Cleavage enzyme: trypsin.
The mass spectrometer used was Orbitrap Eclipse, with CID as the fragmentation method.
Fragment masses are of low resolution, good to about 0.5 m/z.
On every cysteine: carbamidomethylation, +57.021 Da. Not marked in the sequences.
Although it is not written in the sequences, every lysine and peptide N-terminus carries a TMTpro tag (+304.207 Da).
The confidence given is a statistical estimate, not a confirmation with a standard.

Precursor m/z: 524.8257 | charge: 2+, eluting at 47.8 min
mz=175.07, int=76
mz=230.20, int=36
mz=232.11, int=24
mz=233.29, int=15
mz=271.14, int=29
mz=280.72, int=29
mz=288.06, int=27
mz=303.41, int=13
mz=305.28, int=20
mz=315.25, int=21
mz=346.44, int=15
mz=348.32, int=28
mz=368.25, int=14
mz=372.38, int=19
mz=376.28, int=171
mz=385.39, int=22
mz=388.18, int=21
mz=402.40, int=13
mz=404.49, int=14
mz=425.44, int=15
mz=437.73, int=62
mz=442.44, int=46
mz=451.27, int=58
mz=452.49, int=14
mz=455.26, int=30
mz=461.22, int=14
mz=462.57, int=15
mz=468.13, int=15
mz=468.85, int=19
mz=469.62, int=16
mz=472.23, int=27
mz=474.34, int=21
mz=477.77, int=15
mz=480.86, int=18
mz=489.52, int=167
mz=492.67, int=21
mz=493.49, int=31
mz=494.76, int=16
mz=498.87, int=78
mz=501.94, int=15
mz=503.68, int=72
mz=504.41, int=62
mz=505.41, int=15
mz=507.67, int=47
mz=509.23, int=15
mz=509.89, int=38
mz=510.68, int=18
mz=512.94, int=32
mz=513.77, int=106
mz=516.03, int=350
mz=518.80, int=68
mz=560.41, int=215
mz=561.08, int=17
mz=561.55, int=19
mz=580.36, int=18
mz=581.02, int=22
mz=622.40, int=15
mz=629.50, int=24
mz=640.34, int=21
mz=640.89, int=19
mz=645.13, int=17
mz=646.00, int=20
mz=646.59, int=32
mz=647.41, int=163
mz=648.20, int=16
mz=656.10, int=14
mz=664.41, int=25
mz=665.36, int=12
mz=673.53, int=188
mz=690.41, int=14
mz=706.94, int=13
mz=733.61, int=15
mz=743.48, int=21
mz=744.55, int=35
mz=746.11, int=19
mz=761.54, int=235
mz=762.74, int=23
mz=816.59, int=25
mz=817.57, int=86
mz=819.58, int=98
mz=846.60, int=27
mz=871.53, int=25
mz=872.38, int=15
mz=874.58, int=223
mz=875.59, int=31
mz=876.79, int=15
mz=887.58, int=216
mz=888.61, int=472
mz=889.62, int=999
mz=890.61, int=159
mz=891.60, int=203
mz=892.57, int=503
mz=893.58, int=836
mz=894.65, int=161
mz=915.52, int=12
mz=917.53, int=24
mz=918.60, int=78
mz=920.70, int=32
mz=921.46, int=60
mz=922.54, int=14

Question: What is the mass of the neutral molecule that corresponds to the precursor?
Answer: The expression (m/z − 1.00728) × 2 evaluates to 1047.637 Da.

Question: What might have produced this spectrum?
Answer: ALASNLR
How sure: probable

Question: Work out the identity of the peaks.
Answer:
348.32  a1
376.28  b1
489.52  b2 or y4
516.03  precursor-H2O²⁺
560.41  y5 or b3
629.50  b4-H2O
647.41  b4
673.53  y6
743.48  b5-H2O
744.55  b5-NH3
761.54  b5
762.74  b5 13C
846.60  a6
874.58  b6
875.59  b6 13C

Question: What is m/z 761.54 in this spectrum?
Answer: Assignment for m/z 761.54: b5, i.e. the first 5 residues (ALASN), charge 1+.